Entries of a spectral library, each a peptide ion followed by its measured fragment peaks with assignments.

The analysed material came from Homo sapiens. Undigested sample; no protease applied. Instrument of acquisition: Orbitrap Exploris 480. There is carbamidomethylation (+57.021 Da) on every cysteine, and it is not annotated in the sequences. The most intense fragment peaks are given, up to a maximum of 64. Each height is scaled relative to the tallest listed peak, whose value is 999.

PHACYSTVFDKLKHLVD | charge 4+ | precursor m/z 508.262
110.072 78 imm. H
120.081 104 imm. F
129.102 79
133.086 82
134.044 104 y1
136.076 999 imm. Y
162.095 60
166.062 40
173.129 173 internal-TV-CO
201.123 91 internal-TV
213.160 50 internal-LV
219.150 45
219.600 102
233.114 72 y2
235.119 252 b2
301.131 190
306.156 50 b3
335.641 56
344.648 59
349.640 50 b6-H2O++
358.644 104 b6++
375.179 65
397.130 92
400.165 52 b7-H2O++
426.695 60
426.766 55 y7++
438.194 72 a4
458.995 52
459.249 60
465.997 46
466.186 481 b4
477.302 57
483.258 76 y4
484.283 85 y8++
490.187 45
491.299 156
499.256 161
499.505 221
504.010 68 parent-NH3++++
540.833 71
541.823 69
557.817 424 y9++
587.970 43
591.355 73
594.350 42
601.252 48 a5
607.350 303 y10++
611.357 62 y5
629.251 256 b5
632.998 43 b16+++
634.871 70
657.875 360 y11++
674.867 161
698.275 60 b6-H2O
701.390 195 y12++
716.280 57 b6
724.439 61 y6
799.326 67 b7-H2O
817.333 42 b7
852.529 44 y7
882.524 59
967.562 61 y8
981.585 91
1114.635 98 y9
Chance of being right: 0.99

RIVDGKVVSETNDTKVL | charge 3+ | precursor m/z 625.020
102.055 35 imm. E
110.071 42
120.081 120
129.102 612
132.102 32 y1
135.048 58
143.070 33
160.043 58
163.039 79
167.020 55
171.150 33
176.020 43
178.053 999
183.149 32
203.020 94
210.025 304
212.042 44
230.150 68
231.171 107 y2
260.041 52
326.202 38 b6-H2O++
370.743 60
375.735 93 b7-H2O++
384.740 150 b7++
414.051 56
420.277 103
434.276 108 b8++
460.315 51 y4
463.157 39
484.288 133 b4
541.310 50 b5
542.304 80
558.343 40
571.987 63
575.320 98
575.650 120
581.224 84
581.318 224
581.654 275
593.118 50
607.119 32
619.016 48 parent-H2O+++
619.347 82 parent-NH3+++
669.406 149 b6
694.314 51
707.372 238 b13++
712.854 34
735.894 35
748.890 103 b14-H2O++
757.896 192 b14++
761.061 54
766.062 41
766.405 79
768.477 72 b7
790.430 51 y7
810.091 60
813.439 35
821.943 190 b15++
867.546 47 b8
871.473 32 b16++
875.413 72
919.475 36 y8
1006.506 135 y9
1105.575 58 y10
Chance of being right: 0.99